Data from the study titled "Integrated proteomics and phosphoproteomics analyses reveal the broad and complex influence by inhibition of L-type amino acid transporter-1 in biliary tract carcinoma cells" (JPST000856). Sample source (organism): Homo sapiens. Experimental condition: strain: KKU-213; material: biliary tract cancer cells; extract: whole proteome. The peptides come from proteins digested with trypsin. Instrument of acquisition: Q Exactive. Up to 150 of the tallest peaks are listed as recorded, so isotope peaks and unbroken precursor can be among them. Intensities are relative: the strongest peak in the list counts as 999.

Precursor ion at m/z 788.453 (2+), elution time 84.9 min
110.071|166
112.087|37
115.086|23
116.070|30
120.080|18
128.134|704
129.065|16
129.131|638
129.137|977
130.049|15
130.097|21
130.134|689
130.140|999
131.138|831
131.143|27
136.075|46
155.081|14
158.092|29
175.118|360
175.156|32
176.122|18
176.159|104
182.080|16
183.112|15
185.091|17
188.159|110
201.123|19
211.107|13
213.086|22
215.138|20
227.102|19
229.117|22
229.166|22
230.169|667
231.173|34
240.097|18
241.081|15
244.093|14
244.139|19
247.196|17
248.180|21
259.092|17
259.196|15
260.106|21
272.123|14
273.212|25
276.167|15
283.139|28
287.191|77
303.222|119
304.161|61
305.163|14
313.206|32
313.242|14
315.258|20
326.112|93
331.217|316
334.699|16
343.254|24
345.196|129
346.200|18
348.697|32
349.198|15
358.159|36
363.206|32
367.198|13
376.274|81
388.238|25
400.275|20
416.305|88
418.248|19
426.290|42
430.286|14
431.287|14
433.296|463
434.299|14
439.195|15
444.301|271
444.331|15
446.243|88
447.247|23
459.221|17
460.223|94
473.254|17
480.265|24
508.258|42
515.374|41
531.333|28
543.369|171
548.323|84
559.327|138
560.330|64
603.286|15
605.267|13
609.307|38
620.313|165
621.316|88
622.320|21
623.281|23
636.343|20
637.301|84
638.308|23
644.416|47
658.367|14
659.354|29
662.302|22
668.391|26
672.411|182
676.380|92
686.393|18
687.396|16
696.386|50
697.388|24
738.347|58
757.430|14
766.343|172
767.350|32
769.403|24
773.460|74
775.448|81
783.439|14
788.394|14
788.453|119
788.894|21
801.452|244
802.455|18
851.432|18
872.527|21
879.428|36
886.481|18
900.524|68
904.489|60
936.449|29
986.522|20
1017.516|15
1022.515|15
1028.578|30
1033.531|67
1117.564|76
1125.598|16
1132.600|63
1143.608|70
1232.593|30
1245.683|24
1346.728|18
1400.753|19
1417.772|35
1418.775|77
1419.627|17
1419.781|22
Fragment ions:
376.274	y1
433.296	y2
548.323	y3
676.380	y4
775.448	y5
904.489	y6
1033.531	y7
1132.600	y8
1245.683	y9
331.217	b1
444.301	b2
543.369	b3
672.411	b4
801.452	b5
900.524	b6
1028.578	b7
1143.608	b8
658.367	y4-H2O
659.354	y4-NH3
757.430	y5-H2O
886.481	y6-H2O
426.290	b2-H2O
783.439	b5-H2O
1125.598	b8-H2O
303.222	a1
416.305	a2
515.374	a3
644.416	a4
773.460	a5
872.527	a6
788.453	prec(2+)
358.159	int VEE
230.169	whole tag
128.134	reporter
129.131	reporter
129.137	reporter
130.134	reporter
130.140	reporter
131.138	reporter
131.143	reporter
231.173	whole tag isotope
434.299	y2 isotope
802.455	b5 isotope
Assignment: [TMT6plex]-TIVEEVQDGK[TMT6plex] - 99%
Modified residues: a TMT 6/10/11-plex tag on the N-terminus and a TMT 6/10/11-plex tag on K10
Formula: C63[13C]8H120N14[15N]2O23
Share of listed intensity explained: 68%
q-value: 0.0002
Protein's organism: Homo sapiens
Neutral mass: 1574.891 Da
Order taken from the database: none